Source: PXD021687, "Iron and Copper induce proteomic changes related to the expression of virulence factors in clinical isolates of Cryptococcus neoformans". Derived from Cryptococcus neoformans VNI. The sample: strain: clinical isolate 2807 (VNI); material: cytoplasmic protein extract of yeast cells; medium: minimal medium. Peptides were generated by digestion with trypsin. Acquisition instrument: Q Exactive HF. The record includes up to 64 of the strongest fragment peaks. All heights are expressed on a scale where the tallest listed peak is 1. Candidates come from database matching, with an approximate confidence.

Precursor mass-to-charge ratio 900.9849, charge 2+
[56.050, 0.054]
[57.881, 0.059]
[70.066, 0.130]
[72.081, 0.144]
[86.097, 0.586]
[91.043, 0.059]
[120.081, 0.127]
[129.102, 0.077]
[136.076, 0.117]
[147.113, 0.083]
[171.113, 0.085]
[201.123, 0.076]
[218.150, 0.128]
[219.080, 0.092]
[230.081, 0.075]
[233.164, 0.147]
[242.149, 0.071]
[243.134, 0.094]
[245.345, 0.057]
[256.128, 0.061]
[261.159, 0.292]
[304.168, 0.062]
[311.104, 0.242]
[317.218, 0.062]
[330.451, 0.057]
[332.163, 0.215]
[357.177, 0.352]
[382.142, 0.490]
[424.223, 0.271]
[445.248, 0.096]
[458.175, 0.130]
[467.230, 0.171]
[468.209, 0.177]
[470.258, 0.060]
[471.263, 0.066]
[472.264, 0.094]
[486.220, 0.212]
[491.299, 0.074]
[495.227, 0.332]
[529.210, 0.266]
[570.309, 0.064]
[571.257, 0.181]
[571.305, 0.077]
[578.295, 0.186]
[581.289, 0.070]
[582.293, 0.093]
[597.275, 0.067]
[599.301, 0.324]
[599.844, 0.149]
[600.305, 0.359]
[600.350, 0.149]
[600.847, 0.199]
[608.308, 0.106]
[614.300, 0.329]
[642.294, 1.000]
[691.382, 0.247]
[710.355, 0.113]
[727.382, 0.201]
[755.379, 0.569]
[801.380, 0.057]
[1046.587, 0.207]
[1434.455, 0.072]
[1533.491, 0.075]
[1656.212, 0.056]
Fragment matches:
147.113 → y1
218.150 → y2
317.218 → y3
1046.587 → y10
261.159 → b2
424.223 → b3
571.257 → b4
642.294 → b5
755.379 → b6
129.102 → y1-H2O
201.123 → y2-NH3
578.295 → b5-CH4SO
691.382 → b6-CH4SO
233.164 → a2
614.300 → a5
727.382 → a6
332.163 → int. M[Oxidation]AL
382.142 → int. YM[Oxidation]A
458.175 → int. FYM[Oxidation]
495.227 → int. YM[Oxidation]AL
529.210 → int. FYM[Oxidation]A
70.066 → imm. P
72.081 → imm. V
86.097 → imm. L/I
120.081 → imm. F
136.076 → imm. Y
Top candidate: IFYM[Oxidation]ALPPSVFTTVAK [99%]
Modified residues: oxidation on M4 | Calculated mass: 1799.9532 Da | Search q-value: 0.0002 | Protein match: Glucose-6-phosphate 1-dehydrogenase (CNAG_03245, J9VSV4) | Precursor neutral mass: 1799.955 Da